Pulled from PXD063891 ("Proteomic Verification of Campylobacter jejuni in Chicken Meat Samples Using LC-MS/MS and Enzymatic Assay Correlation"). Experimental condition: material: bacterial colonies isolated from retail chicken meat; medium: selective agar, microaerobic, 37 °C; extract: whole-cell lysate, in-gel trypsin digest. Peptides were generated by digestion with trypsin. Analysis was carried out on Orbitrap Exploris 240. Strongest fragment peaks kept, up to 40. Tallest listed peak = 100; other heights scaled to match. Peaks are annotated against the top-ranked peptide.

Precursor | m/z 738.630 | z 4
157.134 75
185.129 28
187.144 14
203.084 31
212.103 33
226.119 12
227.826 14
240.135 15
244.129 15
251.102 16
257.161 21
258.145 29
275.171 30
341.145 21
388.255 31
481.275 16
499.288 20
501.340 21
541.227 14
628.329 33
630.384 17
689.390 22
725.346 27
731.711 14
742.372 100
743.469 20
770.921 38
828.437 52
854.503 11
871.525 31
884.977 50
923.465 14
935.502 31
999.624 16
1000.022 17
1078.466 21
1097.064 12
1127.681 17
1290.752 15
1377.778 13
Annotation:
y2 +QK: 275.171
y3 +L: 388.255
y4 +L: 501.340
y5 +E: 630.384
y6 +L: 743.469
y7 +Q: 871.525
y8 +K: 999.624
y9 +Q: 1127.681
y10 +Y: 1290.752
y11 +S: 1377.778
y11^2: 689.390
y12^2 +Y: 770.921
y13^2 +D: 828.437
y14^2 +L: 884.977
y15^2 +T: 935.502
y16^2 +E: 1000.022
b2 +AL: 185.129
b5 +DKA: 499.288
b6 +E: 628.329
b7 +N: 742.372
y2-H2O: 257.161
y2-NH3: 258.145
y7-NH3: 854.503
y18-NH3^2: 1097.064
b5-H2O: 481.275
b7-NH3: 725.346
a2: 157.134
internal NP: 212.103
internal DK: 244.129
internal YS: 251.102
internal ENP: 341.145
Candidates: {"ALDKAENPNETLDYSYQKQLELLQK": "99%"}
Matched intensity: 85% | Precursor neutral mass: 2950.491 Da | Order not fixed by the main ion series: A1-L2, D3-A5, P8-N9, Q24-K25